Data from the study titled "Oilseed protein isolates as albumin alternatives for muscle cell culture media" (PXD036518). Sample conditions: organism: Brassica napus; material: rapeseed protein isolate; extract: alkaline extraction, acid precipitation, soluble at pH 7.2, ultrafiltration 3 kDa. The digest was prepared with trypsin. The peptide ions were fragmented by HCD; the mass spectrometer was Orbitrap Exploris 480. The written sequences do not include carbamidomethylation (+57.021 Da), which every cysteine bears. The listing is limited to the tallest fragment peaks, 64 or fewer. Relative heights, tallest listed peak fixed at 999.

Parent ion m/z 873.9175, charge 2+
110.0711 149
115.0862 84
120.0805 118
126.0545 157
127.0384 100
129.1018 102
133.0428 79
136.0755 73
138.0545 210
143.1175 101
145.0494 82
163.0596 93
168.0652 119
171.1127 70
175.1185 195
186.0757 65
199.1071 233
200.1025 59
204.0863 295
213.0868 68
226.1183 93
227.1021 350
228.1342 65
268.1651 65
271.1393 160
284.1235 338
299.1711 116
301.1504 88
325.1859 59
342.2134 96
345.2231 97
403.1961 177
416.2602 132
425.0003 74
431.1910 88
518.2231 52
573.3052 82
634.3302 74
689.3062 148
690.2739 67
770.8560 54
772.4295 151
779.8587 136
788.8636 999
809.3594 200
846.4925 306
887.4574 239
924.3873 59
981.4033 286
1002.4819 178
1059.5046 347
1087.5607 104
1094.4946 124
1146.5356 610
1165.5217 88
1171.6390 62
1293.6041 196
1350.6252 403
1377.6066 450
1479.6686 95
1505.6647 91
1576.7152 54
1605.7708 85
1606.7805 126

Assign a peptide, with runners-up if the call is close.
GLPEGFSGN(deam)DEQVAGIR
Est. probability: 99%

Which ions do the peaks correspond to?
788.8636 (y15^2+), 1146.5356 (y11), 1350.6252 (y13), 227.1021 (internal PE), 1059.5046 (y10), 284.1235 (internal PEG), 887.4574 (y8), 199.1071 (internal PE-28), 1293.6041 (y12), 175.1185 (y1), 1002.4819 (y9), 772.4295 (y7), 779.8587 (y15-18^2+), 416.2602 (y4), 120.0805 (immonium F), 299.1711 (internal QVA), 143.1175 (a2), 345.2231 (y3), 1479.6686 (y14), 431.1910 (internal PEGF), 171.1127 (b2), 268.1651 (b3), 228.1342 (internal QV), 1576.7152 (y15), 518.2231 (internal PEGFS)

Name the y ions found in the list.
y1, y3, y4, y7, y8, y9, y10, y11, y12, y13, y14 and y15.

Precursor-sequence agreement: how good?
The theoretical value, m/z 873.9183, yields a relative error of -0.9 ppm.

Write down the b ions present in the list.
b2 and b3.

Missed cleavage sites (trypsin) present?
The peptide contains none.